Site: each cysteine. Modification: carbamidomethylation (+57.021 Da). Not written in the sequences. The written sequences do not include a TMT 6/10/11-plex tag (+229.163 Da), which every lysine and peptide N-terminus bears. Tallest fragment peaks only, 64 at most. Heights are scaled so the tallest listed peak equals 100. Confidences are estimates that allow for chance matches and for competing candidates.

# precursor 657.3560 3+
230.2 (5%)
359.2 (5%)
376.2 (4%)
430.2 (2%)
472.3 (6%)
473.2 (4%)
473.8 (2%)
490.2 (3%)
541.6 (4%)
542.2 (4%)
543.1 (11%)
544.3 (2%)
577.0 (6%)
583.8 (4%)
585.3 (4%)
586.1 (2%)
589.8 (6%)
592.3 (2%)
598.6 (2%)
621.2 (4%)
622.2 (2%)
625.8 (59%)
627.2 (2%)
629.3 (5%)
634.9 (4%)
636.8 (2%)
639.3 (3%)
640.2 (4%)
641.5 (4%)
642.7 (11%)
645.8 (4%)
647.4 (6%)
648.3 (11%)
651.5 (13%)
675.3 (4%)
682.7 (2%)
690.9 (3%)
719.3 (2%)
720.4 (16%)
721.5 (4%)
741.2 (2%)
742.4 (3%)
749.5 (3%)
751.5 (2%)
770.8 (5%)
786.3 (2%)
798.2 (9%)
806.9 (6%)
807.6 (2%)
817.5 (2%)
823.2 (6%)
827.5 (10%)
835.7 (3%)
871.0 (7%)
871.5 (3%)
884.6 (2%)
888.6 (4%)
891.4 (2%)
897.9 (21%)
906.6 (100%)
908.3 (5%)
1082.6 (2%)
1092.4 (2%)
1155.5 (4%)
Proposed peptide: SIGNTVSPQDVMNK with a sodium ion in place of a proton (+21.982 Da); the site is not settled
Confidence in the match: 0.90
Organism: Escherichia coli
Peaks accounted for:
mz,ion
376.2,y1
472.3,y2-H2O
490.2,y2
585.3,y8++
621.2,y3
622.2,y3 M+1
625.8,b10++
634.9,y9++
651.5,prec-H2O+++
675.3,b11++
720.4,y4
721.5,y4 M+1
742.4,y11++
798.2,b13++
827.5,y13++
888.6,b7
1082.6,y7

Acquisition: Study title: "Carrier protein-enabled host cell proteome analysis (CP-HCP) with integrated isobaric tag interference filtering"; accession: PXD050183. The specimen is from Escherichia coli. Recorded for this sample: strain: DH5-alpha; material: cell lysate digest; medium: LB broth. The proteins underwent trypsin digestion. Fragmentation by CID; spectra measured on Orbitrap Fusion. Fragment masses are of low resolution, good to about 0.5 m/z.